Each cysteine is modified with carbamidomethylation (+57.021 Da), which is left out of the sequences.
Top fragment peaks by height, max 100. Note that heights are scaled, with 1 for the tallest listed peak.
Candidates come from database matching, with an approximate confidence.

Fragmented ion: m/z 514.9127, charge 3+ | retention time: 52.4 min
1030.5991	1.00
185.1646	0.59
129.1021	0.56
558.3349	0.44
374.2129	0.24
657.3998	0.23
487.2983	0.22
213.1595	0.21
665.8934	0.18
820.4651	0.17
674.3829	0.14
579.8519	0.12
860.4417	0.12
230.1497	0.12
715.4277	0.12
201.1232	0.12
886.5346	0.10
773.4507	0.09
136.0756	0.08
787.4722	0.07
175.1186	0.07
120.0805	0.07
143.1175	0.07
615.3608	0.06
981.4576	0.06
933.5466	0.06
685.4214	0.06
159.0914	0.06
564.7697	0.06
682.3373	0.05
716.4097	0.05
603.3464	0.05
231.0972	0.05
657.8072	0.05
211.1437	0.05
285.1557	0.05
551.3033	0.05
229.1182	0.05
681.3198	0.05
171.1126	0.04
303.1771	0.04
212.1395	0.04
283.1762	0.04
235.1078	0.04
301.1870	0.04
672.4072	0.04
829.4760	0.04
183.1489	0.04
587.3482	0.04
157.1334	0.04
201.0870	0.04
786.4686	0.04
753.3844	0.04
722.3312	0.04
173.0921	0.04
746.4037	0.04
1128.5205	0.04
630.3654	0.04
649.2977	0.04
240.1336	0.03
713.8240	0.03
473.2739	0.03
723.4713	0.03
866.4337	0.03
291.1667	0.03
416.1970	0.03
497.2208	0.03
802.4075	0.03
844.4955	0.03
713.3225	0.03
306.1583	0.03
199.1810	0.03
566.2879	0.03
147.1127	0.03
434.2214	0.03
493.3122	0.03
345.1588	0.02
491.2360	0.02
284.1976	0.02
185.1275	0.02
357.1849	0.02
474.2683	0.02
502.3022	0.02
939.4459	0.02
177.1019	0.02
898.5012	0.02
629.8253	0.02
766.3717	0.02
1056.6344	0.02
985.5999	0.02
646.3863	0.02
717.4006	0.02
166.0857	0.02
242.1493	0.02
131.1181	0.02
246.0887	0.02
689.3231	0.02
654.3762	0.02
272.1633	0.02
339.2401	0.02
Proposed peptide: VEWFDGKDFQGSK
Match probability: 90%
PTMs: none | Formula: C71H99N17O22 | Calculated mass: 1541.7151 Da | Precursor error: +0.8 ppm | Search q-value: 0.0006 | Source protein: RNA-binding protein EWS (EWSR1, Q01844) | Position in protein: 427-439 | Termini: one end was not made by the enzyme
Fragment assignments: 120.0805: immonium F; 129.1021: y1-18; 147.1127: y1; 159.0914: immonium W; 201.1232: a2; 229.1182: b2; 291.1667: y3; 491.2360: y9^2; 564.7697: y10^2; 566.2879: y5; 649.2977: y11-17^2; 657.8072: y11^2; 681.3198: y6; 713.3225: y12-18^2; 713.8240: y12-17^2; 722.3312: y12^2; 866.4337: y8; 981.4576: y9; 1128.5205: y10

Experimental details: The sample material stems from Homo sapiens. Experimental condition: strain: IM-9; material: cells; genotype: overexpression of HA-PTTG1; treatment: anti-HA immunoprecipitation (bait HA-PTTG1); extract: anti-HA agarose immunoprecipitate, SDS-PAGE gel bands. The proteins were cleaved with trypsin. MS/MS on LTQ Orbitrap, fragmentation by HCD.